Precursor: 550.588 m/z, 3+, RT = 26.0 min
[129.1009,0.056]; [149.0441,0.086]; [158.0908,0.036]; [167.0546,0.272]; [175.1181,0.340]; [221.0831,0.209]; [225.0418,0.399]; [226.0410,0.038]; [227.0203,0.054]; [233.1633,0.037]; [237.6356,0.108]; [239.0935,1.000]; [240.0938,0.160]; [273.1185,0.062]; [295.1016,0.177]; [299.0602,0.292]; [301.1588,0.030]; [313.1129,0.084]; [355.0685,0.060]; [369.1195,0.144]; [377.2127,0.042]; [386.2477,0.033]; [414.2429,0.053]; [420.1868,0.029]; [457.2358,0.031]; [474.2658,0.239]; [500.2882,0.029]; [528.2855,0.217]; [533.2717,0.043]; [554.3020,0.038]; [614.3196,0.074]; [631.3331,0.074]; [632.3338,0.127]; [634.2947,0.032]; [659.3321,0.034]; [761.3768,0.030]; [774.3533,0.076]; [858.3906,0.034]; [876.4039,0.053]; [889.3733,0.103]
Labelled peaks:
175.12 y1
474.27 y4
528.29 b5
632.33 y6
237.64 y4++
889.37 b8
774.35 b7
614.32 y6-H2O
631.33 a6
876.40 y8
414.24 b4
377.21 y3
158.09 y1-NH3
659.33 b6
858.39 y8-H2O
386.25 a4
457.24 y4-NH3
301.16 b3
761.38 y7
500.29 a5
Candidate: RGSLNMDDEGTPTTR, very high
Modifications: none
Elemental formula: C64H108N22O27S
Explained intensity: 35%
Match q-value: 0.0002
Source protein: Putative peptidase (tldD, A0A0K2GAC9)
Order not fixed by the main ion series: R1-S3, G10-T11

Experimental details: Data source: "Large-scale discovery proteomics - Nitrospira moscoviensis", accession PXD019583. Sample origin: Nitrospira moscoviensis. Conditions of this sample: run type: fraction series; strain: M-1; genome: NZ_CP011801.1; material: cells; medium: NOB mineral salts medium with nitrite; setting: membrane bioreactor, steady state; extract: soluble protein fraction, high pH reversed-phase fractionated; fraction: high pH fraction 2. The digest was prepared with trypsin. Measured on Q Exactive.